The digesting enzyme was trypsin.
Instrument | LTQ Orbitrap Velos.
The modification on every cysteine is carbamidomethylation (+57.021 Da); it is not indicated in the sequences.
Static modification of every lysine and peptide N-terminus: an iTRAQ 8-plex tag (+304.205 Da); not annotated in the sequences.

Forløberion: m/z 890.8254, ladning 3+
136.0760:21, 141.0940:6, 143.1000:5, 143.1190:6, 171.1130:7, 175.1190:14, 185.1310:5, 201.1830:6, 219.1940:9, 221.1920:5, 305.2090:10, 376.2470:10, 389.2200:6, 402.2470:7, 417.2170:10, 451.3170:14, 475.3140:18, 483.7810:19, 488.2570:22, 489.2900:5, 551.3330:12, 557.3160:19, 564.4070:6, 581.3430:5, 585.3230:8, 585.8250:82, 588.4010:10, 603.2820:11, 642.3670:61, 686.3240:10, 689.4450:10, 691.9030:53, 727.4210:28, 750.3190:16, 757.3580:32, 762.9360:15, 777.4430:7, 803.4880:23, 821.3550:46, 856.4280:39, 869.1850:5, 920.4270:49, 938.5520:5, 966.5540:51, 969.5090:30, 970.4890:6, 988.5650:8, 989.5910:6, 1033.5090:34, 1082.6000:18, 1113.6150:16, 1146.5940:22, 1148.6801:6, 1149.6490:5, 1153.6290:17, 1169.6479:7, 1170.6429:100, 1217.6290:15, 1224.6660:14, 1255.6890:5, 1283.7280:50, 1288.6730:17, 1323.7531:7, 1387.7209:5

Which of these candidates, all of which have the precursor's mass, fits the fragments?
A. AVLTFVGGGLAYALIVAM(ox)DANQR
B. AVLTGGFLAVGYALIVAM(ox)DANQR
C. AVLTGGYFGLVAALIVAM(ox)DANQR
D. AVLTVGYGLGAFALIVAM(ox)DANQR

Option C. Ion matches (b and y): 14 for A, 15 for B, 21 for C and 14 for D.

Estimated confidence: confident
Annotated peaks: 175.1190 y1 | 417.2170 y3 | 488.2570 y4 | 603.2820 y5 | 750.3190 y6 | 821.3550 y7 | 920.4270 y8 | 1033.5090 y9 | 1146.5940 y10 | 1217.6290 y11 | 1288.6730 y12 | 1387.7209 y13 | 376.2470 b1 | 475.3140 b2 | 588.4010 b3 | 689.4450 b4 | 803.4880 b6 | 966.5540 b7 | 1113.6150 b8 | 1170.6429 b9 | 1283.7280 b10 | 686.3240 y6-CH4SO | 757.3580 y7-CH4SO | 856.4280 y8-CH4SO | 969.5090 y9-CH4SO | 1082.6000 y10-CH4SO | 1153.6290 y11-CH4SO | 1224.6660 y12-CH4SO | 143.1190 internal-GL-CO | 171.1130 internal-GL | 136.0760 Imm-Y